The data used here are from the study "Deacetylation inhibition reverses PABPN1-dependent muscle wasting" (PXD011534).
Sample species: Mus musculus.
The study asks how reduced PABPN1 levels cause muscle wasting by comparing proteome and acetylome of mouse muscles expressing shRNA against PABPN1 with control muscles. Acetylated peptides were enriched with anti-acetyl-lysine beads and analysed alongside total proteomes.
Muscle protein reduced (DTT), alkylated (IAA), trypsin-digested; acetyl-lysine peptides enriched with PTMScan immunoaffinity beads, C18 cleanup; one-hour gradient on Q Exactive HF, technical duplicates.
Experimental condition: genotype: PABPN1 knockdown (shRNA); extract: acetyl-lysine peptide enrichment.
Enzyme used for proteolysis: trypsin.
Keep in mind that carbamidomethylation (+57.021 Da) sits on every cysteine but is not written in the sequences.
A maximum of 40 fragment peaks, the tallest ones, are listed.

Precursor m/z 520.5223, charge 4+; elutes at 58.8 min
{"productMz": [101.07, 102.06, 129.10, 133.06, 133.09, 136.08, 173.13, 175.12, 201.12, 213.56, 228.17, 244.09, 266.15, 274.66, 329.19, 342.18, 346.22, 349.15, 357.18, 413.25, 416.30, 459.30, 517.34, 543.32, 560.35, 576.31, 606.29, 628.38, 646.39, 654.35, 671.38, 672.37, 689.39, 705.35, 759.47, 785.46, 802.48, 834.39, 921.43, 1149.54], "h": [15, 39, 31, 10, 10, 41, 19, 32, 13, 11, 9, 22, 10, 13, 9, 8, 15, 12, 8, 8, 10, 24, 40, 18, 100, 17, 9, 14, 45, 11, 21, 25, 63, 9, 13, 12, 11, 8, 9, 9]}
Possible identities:
  VKNAYEESLDQLETLK[+43.0058]R | 90%
PTMs: carbamylation on K16 | Matched intensity: 71% | Cleavages seen: 13 of 16 | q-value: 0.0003 | Species: Mus musculus | Neutral mass: 2078.060 Da
Fragment annotation: y4 = 560.35 | y5 = 689.39 | Imm-Y = 136.08 | Imm-E = 102.06 | y1 = 175.12 | y5-17 = 672.37 | y3 = 459.30 | int. DQ = 244.09 | y5-18 = 671.38 | int. SL-28 = 173.13 | y4-17 = 543.32 | b5 = 576.31 | Imm-Q = 101.07 | y2 = 346.22 | int. SL = 201.12 | y6-17 = 785.46 | int. NAY = 349.15 | y6 = 802.48 | b10 = 1149.54 | b2 = 228.17 | b8 = 921.43 | b6 = 705.35 | y2-17 = 329.19 | int. LDQ = 357.18 | b4 = 413.25 | b7 = 834.39